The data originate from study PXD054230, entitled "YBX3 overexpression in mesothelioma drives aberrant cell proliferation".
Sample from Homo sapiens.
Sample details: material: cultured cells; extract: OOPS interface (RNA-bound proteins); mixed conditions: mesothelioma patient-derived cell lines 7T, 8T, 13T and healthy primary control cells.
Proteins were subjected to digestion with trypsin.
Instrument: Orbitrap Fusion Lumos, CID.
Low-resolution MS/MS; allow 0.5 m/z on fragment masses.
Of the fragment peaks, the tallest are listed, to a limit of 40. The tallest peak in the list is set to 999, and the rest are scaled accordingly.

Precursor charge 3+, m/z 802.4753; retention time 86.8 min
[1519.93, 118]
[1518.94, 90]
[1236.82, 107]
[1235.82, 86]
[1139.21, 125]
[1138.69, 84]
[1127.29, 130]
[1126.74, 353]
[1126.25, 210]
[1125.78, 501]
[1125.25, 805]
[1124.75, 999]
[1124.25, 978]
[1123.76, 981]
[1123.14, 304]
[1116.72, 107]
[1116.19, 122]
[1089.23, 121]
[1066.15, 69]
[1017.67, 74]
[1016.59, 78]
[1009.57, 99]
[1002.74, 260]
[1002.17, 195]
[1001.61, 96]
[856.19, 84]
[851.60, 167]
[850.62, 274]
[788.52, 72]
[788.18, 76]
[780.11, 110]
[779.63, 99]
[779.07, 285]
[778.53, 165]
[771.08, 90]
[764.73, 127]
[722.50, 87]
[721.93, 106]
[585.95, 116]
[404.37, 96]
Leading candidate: (tmtpro)-VLLTRPGEGGTGLPGPPLITR
Posterior probability: 90%
Mods: a TMTpro tag on the N-terminus
Error: -3.6 ppm
Source protein: Receptor-type tyrosine-protein phosphatase kappa (PTPRK, Q15262)
Location: 363-383
Species: Homo sapiens
Precursor neutral mass: 2404.404 Da
Order taken from the database: L2-R5, P6-E8, G9-G12, P14-L18, I19-T20
Explained peaks: y8 = 850.62, y8 13C = 851.60, b13++ = 778.53, b20++ = 1116.19, b8++ = 585.95, b12++ = 721.93, b18++ = 1009.57, y20++ = 1001.61, b1 = 404.37, y16 = 1518.94, y13 = 1235.82